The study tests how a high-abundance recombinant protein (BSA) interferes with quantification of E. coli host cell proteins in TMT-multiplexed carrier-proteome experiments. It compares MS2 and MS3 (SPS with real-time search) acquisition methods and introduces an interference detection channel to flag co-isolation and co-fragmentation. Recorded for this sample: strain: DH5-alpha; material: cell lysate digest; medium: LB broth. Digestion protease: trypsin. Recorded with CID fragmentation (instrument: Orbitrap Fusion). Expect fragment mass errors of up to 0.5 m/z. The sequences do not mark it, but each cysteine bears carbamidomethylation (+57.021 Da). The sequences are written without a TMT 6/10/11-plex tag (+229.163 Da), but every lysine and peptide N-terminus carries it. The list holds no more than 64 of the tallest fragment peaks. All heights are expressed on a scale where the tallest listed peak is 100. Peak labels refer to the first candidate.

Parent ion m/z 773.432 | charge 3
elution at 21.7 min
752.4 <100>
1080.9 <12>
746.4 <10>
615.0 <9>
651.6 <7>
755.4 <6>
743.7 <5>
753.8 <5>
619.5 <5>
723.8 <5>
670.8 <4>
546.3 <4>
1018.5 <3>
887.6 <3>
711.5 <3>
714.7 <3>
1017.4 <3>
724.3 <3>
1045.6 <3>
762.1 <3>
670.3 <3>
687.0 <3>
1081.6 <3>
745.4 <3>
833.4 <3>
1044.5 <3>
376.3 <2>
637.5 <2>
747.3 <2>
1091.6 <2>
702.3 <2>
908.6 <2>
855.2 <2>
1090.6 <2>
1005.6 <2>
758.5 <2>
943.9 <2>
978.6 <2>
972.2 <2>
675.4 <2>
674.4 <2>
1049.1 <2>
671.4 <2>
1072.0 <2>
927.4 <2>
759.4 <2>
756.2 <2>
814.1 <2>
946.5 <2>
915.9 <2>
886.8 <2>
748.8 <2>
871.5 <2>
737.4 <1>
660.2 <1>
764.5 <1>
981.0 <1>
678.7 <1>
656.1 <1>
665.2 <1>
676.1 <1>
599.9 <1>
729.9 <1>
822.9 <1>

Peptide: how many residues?
Residues: 17.

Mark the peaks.
746.4: y5, 651.6: b9(2+), 546.3: y3, 1017.4: y8, 687.0: b10(2+), 833.4: y6, 376.3: y1, 747.3: y5 iso1

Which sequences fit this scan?
1) M(+15.99)AERPEVQDALSAEGLK, probable

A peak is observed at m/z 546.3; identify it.
m/z 546.3, ion y3, the last 3 residues (GLK), charge 1+.